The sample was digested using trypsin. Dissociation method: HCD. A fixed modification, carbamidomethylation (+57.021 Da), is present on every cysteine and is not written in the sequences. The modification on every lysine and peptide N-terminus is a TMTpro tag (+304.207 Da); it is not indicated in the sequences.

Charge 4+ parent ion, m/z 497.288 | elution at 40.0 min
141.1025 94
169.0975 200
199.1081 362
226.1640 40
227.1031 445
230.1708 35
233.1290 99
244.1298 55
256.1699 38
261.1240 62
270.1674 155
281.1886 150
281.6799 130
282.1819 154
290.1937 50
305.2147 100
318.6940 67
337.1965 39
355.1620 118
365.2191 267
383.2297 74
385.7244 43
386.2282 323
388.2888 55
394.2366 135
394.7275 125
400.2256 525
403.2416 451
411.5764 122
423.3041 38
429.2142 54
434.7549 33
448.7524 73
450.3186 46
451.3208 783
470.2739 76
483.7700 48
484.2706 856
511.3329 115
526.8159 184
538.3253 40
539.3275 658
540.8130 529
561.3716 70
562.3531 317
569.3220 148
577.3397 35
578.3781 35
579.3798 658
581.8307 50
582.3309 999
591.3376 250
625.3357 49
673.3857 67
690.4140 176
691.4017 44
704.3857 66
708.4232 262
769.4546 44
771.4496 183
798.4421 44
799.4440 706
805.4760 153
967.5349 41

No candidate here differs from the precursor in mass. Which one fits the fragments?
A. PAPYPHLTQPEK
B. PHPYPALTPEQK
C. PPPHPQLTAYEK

Option B.

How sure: 99%
Peak assignments:
y1: 451.3208
y1 2+: 226.1640
y2: 579.3798
y2 2+: 290.1937
y3: 708.4232
y4: 805.4760
y4 2+: 403.2416
b2: 539.3275
b2 2+: 270.1674
b3 2+: 318.6940
b4: 799.4440
b4 2+: 400.2256
b5 2+: 448.7524
b6: 967.5349
b6 2+: 484.2706
b7 2+: 540.8130
b8 2+: 591.3376
b10 2+: 704.3857
y2-H2O: 561.3716
y2-NH3: 562.3531
y2-NH3 2+: 281.6799
y3-H2O: 690.4140
y3-NH3: 691.4017
y4-H2O 2+: 394.2366
y4-NH3 2+: 394.7275
b8-H2O 2+: 582.3309
a2: 511.3329
a4: 771.4496
int. PA-CO: 141.1025
int. PA: 169.0975
int. TP: 199.1081
int. PE: 227.1031
int. PY-CO: 233.1290
int. PY: 261.1240
int. PAL: 282.1819
int. PEQ: 355.1620
int. PALT: 383.2297
int. PYPA: 429.2142
tag ion: 305.2147